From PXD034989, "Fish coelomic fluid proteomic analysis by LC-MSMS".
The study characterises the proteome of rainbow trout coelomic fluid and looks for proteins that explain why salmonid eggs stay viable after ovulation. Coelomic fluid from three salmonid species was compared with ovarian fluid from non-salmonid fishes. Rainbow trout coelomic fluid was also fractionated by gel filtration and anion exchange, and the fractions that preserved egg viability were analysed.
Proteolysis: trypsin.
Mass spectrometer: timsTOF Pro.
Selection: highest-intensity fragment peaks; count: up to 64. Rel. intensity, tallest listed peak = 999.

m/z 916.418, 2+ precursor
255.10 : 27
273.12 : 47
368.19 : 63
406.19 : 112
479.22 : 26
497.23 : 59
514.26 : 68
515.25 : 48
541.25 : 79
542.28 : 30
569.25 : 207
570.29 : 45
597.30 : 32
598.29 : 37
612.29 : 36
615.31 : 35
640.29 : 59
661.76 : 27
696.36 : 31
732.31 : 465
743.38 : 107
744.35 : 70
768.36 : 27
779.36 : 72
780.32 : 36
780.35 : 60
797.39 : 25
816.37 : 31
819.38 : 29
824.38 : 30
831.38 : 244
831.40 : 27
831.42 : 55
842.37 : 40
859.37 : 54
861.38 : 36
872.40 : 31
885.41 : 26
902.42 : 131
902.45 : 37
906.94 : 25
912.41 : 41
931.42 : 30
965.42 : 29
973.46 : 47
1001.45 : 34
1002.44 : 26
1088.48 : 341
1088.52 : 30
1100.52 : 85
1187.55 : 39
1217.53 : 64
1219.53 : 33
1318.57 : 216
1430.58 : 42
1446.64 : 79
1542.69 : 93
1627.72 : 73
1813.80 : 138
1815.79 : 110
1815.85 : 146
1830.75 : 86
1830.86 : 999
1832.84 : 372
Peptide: GQSLQTEDAAVYYC(cam)AR
Chance of being right: 99%
PTMs: carbamidomethylation on C14; Chemical formula: C77H118N22O28S; Calculated monoisotopic mass: 1830.8207 Da; Explained intensity: 46%; Bond coverage: 11 of 15; Observed mass: 1830.821 Da
Peak annotations: y3 +C(cam)AR (406.19) | y4 +Y (569.25) | y5 +Y (732.31) | y6 +V (831.38) | y7 +A (902.42) | y8 +A (973.46) | y9 +D (1088.48) | y10 +E (1217.53) | y11 +T (1318.57) | y12 +Q (1446.64) | y13²⁺ +L (780.35) | b3 +GQS (273.12) | b5 +LQ (514.26) | b6 +T (615.31) | b7 +E (744.35) | b8 +D (859.37) | b10 +AA (1001.45) | b11 +V (1100.52) | y13-NH3 (1542.69) | b3-H2O (255.10) | b4-H2O (368.19) | b5-NH3 (497.23) | b6-H2O (597.30) | b6-NH3 (598.29) | b9-H2O (912.41)